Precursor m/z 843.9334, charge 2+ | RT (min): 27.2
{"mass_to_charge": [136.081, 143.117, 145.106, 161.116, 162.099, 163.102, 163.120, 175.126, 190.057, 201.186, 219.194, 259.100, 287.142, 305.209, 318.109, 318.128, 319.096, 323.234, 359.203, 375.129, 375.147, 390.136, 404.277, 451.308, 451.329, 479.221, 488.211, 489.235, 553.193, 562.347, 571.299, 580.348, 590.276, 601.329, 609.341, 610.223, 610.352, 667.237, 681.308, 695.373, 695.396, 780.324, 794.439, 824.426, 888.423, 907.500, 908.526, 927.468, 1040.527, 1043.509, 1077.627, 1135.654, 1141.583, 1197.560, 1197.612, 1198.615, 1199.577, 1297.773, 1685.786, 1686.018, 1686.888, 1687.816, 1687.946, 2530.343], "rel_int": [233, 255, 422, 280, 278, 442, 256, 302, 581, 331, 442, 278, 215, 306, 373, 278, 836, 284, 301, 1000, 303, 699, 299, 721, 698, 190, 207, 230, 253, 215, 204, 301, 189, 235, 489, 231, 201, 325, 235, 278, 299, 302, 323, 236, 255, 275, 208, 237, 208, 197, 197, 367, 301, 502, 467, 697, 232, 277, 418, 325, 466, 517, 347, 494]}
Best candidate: (+42.01)-M(+15.99)EAYGGILVDEK(+304.21)
Assignment confidence: 0.99
Mods: acetylation on the N-terminus, oxidation on M1 and an iTRAQ 8-plex tag on K12
Formula: C67[13C]7H119N16[15N]O25S
Calculated mass: 1685.8489 Da
Precursor error: +2.0 ppm
Share of listed intensity explained: 16%
Measured neutral mass: 1685.852 Da
Annotation: 319.096 is b2, 390.136 is b3, 667.237 is b6, 780.324 is b7, 695.396 is y3, 553.193 is b4, 610.223 is b5, 562.347 is y2-H2O, 1043.509 is b10-CH4SO, 1077.627 is y7

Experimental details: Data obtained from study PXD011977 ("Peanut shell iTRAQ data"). The sample originates from Arachis hypogaea. The sample: run type: fraction series; material: shell; extract: high-pH reversed-phase peptide fraction; itraq channels: mixed treatment conditions. The protease used was trypsin. Which instrument? TripleTOF 5600.